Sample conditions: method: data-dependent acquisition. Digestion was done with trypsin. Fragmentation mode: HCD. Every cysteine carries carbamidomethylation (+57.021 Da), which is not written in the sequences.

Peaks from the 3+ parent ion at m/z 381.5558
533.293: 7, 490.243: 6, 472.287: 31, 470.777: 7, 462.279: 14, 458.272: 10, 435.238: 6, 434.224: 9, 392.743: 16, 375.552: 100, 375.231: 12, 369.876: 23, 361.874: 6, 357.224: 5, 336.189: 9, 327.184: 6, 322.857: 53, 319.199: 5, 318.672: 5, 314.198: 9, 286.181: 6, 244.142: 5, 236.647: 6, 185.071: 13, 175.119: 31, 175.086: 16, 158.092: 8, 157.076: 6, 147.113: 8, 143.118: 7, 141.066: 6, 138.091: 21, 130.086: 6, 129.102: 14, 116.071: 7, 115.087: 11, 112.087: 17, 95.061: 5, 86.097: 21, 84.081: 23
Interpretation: W(+15.99)RGVRPTVR, 0.60
Measured neutral mass: 1141.646 Da
Marked peaks: {"imm R-NH3": 112.087, "y1-NH3": 158.092, "a1": 175.086, "y1": 175.119, "y4++": 236.647, "y8+++": 314.198, "b5-H2O++": 327.184, "b5++": 336.189, "y3-H2O": 357.224, "y3": 375.231, "prec-H2O+++": 375.552, "y7++": 392.743, "b7++": 435.238, "y8-NH3++": 462.279, "y4": 472.287}